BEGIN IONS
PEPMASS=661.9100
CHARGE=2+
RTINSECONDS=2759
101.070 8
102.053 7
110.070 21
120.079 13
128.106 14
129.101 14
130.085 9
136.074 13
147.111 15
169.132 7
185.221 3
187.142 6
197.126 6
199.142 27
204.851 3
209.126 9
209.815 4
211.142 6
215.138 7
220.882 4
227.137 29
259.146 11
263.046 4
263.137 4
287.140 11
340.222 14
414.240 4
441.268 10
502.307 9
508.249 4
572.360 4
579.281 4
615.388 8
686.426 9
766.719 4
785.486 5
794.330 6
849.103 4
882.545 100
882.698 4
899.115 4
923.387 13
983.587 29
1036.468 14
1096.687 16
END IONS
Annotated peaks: {"147.111": "y1 +K", "502.307": "y5", "615.388": "y6 +I", "686.426": "y7 +A", "785.486": "y8 +V", "882.545": "y9 +P", "983.587": "y10 +T", "1096.687": "y11 +L", "227.137": "b2 +[+42.0106]-AL", "340.222": "b3 +L", "441.268": "b4 +T", "129.101": "y1-18", "130.085": "y1-17", "414.240": "y4-17", "209.126": "b2-18", "199.142": "a2", "169.132": "internal-PV-28", "187.142": "internal-LT-28", "197.126": "internal-PV", "215.138": "internal-LT"}
Sequences that fit: {"[+42.0106]-ALLTPVAIAAGRK": "firm"}
Modified residues: acetylation on the N-terminus; Bonds covered: 8 of 12; Protein's organism: Homo sapiens; Measured neutral mass: 1321.805 Da

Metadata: The analysed material came from Homo sapiens. The protease here was trypsin. Fragmentation technique: HCD.